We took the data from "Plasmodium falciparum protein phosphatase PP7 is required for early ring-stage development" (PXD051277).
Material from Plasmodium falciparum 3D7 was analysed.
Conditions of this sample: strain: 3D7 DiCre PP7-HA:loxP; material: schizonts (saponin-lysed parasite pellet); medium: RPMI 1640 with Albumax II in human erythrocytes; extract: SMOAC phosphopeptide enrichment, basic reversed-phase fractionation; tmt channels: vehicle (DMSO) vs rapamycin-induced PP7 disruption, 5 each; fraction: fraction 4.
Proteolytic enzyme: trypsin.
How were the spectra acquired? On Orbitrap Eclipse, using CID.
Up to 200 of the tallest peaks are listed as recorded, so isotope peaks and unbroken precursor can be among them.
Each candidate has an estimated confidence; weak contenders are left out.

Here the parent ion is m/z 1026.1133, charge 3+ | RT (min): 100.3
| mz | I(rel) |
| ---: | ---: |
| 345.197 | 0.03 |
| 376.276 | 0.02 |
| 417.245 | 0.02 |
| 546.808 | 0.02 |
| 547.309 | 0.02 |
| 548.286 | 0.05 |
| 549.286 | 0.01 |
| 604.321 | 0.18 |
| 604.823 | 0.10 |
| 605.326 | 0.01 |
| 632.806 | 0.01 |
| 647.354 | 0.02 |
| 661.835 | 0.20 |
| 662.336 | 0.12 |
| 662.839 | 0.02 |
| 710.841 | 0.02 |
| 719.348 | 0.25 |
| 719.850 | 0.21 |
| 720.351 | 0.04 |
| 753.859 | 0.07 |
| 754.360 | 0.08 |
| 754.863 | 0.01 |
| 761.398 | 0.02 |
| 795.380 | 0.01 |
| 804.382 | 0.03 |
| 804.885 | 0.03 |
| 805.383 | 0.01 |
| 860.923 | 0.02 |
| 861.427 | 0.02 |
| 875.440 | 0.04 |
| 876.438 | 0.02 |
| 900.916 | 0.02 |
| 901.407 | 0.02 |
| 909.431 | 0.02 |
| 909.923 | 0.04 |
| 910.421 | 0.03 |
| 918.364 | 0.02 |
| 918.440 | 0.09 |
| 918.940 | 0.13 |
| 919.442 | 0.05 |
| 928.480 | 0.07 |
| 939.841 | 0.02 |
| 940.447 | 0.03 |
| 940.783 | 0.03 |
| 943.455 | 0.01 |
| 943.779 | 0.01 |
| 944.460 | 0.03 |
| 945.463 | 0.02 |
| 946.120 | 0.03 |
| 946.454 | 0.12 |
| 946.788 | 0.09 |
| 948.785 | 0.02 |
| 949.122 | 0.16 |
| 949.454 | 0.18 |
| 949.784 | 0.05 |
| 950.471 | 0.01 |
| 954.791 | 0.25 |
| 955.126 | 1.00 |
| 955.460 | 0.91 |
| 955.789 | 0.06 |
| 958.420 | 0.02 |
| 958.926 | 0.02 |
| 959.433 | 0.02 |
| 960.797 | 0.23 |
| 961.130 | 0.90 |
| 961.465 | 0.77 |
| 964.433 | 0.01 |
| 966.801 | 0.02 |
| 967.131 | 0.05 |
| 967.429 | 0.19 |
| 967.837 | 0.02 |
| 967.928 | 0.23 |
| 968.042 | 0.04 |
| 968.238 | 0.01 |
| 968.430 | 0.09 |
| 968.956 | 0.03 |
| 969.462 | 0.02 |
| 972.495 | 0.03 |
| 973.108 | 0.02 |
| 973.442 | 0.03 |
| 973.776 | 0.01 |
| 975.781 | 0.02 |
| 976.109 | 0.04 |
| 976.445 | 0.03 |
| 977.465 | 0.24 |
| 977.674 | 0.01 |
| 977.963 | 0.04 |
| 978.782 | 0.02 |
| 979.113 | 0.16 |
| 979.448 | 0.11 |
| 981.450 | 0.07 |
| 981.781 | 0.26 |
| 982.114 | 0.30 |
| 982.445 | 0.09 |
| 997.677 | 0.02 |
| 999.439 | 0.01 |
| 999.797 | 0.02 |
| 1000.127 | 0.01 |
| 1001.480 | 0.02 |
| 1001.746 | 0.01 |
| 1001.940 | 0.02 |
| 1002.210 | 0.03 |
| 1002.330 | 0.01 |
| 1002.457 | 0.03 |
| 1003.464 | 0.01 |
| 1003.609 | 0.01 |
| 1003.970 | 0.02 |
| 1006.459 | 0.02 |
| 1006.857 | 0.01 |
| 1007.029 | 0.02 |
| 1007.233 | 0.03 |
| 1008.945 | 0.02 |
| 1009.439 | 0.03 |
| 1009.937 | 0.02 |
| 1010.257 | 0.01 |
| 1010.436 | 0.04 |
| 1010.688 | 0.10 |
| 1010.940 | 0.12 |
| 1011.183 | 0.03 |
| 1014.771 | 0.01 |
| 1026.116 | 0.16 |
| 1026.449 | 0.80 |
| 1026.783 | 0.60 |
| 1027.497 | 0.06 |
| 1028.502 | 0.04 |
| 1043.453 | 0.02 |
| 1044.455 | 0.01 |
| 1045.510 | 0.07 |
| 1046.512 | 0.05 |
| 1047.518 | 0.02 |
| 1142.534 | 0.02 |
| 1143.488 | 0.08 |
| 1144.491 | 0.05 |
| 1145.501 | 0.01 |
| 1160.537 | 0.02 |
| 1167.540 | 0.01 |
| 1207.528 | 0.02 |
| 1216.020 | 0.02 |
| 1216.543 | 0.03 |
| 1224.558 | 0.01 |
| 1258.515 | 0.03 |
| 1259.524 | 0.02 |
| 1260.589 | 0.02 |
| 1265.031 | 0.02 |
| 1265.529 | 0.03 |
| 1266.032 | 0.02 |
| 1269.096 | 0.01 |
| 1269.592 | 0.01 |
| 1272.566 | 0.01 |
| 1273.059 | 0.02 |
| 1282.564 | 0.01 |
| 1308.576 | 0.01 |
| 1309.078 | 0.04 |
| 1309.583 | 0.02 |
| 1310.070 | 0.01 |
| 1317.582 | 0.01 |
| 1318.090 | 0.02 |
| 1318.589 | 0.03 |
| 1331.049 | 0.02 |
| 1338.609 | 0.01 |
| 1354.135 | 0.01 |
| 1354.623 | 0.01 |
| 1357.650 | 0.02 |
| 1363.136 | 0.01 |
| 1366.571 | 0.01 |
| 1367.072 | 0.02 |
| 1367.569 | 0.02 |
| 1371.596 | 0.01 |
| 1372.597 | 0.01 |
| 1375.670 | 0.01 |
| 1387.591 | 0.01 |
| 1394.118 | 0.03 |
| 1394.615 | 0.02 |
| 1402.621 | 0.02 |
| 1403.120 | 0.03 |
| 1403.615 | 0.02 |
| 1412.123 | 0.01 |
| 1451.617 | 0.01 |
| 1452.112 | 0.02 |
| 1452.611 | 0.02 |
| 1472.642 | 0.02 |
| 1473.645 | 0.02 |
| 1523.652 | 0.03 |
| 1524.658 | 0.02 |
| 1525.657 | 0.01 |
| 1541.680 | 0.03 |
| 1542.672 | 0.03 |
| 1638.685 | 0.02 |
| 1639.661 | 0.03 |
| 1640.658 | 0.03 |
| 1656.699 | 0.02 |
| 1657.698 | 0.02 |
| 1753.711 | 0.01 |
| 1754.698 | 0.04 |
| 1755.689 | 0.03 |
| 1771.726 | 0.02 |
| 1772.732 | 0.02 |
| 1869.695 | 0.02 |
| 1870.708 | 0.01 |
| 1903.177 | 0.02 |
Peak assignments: y3+ +LER 417.245; y4+ +M 548.286; y5+ +V 647.354; y6+ +N 761.398; y7+ +N 875.440; y9+ +TS[Phospho] 1143.488; y10+ +D 1258.515; y11+ +L 1371.596; y12+ +T 1472.642; y15+ +DDS[Phospho] 1869.695; y20++ 1366.571; b1+ +[TMT6plex]-D 345.197; b5++ 546.808; b6++ +D 604.321; b7++ +D 661.835; b8++ +D 719.348; b12++ 967.429; b17++ 1265.031; b20++ +MLE 1451.617; y8-H3PO4+ 944.460; y9-H3PO4+ 1045.510; y10-H3PO4+ 1160.537; y13-H3PO4+ 1541.680; y14-H3PO4+ 1656.699; y15-H3PO4+ 1771.726; y20-H3PO4++ 1317.582; b8-NH3++ 710.841; b9-H3PO4++ 753.859; b10-H3PO4++ 804.382; b11-H3PO4++ 860.923; b11-H2O++ 900.916; b11-NH3++ 901.407; b12-H3PO4++ 918.440; b12-H2O++ 958.420; b13-H3PO4++ 968.956; b13-H2O++ 1008.945; b20-H3PO4++ 1402.621; precursor+++ 1026.116; b5++ isotope 547.309; y4+ isotope 549.286; b6++ isotope 604.823; b6++ 2nd isotope 605.326; b7++ isotope 662.336; b7++ 2nd isotope 662.839; b8++ isotope 719.850; b8++ 2nd isotope 720.351; b9-H3PO4++ isotope 754.360; b9-H3PO4++ 2nd isotope 754.863; b10-H3PO4++ isotope 804.885; b10-H3PO4++ 2nd isotope 805.383; b11-H3PO4++ isotope 861.427; y7+ isotope 876.438; b12-H3PO4++ isotope 918.940; b12-H3PO4++ 2nd isotope 919.442; y8-H3PO4+ isotope 945.463; b12-H2O++ isotope 958.926; b12-H2O++ 2nd isotope 959.433; b12++ isotope 967.928; b12++ 2nd isotope 968.430; b13-H3PO4++ isotope 969.462; b13-H2O++ isotope 1009.439; b13-H2O++ 2nd isotope 1009.937; b13-H2O++ 3rd isotope 1010.436; y9-H3PO4+ isotope 1046.512; y9-H3PO4+ 2nd isotope 1047.518; y9+ isotope 1144.491; y9+ 2nd isotope 1145.501; y10+ isotope 1259.524; b17++ isotope 1265.529; b17++ 2nd isotope 1266.032; y20-H3PO4++ isotope 1318.090; y20-H3PO4++ 2nd isotope 1318.589; y20++ isotope 1367.072; y20++ 2nd isotope 1367.569; y11+ isotope 1372.597; b20-H3PO4++ isotope 1403.120; b20-H3PO4++ 2nd isotope 1403.615; b20++ isotope 1452.112; b20++ 2nd isotope 1452.611; y12+ isotope 1473.645; y13-H3PO4+ isotope 1542.672; y14-H3PO4+ isotope 1657.698; y15-H3PO4+ isotope 1772.732; y15+ isotope 1870.708
Match: [TMT6plex]-DNFK[TMT6plex]EDDDS[Phospho]TLDTS[Phospho]NNVMLER (prob. 0.85); [TMT6plex]-DNFK[TMT6plex]EDDDS[Phospho]TLDT[Phospho]SNNVMLER (prob. 0.10)
The peaks do not settle the modification site.
Modified residues: a TMT 6/10/11-plex tag on the N-terminus, a TMT 6/10/11-plex tag on K4, phosphorylation on S9 and phosphorylation on S14; Molecular formula: C115[13C]8H198N30[15N]2O53P2S; Monoisotopic mass: 3075.3187 Da; Precursor error: -0.2 ppm; Backbone bonds with an ion: 15 of 20; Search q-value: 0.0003; Source protein: Palmitoyltransferase (PF3D7_0528400, Q8I3I3); Protein positions: 69-89; Taxon: Plasmodium falciparum; Stretches of unproven order: N2-E5, T13-S14, L19-E20